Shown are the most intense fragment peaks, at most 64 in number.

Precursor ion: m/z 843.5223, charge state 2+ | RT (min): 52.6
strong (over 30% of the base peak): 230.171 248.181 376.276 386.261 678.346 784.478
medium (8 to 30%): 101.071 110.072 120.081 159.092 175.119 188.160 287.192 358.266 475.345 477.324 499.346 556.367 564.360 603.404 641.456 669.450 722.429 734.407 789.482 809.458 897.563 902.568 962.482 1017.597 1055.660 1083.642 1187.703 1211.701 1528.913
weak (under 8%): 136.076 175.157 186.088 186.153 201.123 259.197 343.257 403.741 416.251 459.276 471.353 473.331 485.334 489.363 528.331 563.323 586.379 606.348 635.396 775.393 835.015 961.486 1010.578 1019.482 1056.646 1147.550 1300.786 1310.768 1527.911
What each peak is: 101.071 Imm-Q, 159.092 Imm-W, 230.171 cleaved tag, 259.197 a1+, 287.192 b1+, 358.266 a2+, 376.276 y1+, 386.261 b2+, 471.353 a3+, 475.345 y2+, 499.346 b3+, 556.367 b4+, 586.379 y3-NH3+, 603.404 y3+, 641.456 a5+, 669.450 b5+, 784.478 b6+, 789.482 y4+, 835.015 precursor-NH3++, 897.563 b7+, 902.568 y5+, 1017.597 y6+, 1083.642 b8+, 1187.703 y8+, 1211.701 b9+, 1300.786 y9+, 1310.768 b10+
Plausible peptides:
1. (tmt)-GVLGLDLWQVK(tmt), probability 99%
Modified residues: a TMT 6/10/11-plex tag on the N-terminus and a TMT 6/10/11-plex tag on K11; Theoretical neutral mass: 1685.0282 Da; Precursor error: +1.1 ppm; Bonds covered: 10 of 10; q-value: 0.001; Protein match: Calreticulin (CALR, P27797); Location: 312-322; Taxon: Homo sapiens; Precursor neutral mass: 1685.030 Da; Peptide ends: one end was not made by the enzyme; Order not fixed by the main ion series: none

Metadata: The sample derives from Homo sapiens. The sample: run type: fraction series; material: synovial tissue; mixed groups: rheumatoid arthritis pools and osteoarthritis pools; extract: high pH reversed-phase peptide fraction. The proteins had been digested by trypsin. Note that the data were acquired on Q Exactive with HCD fragmentation.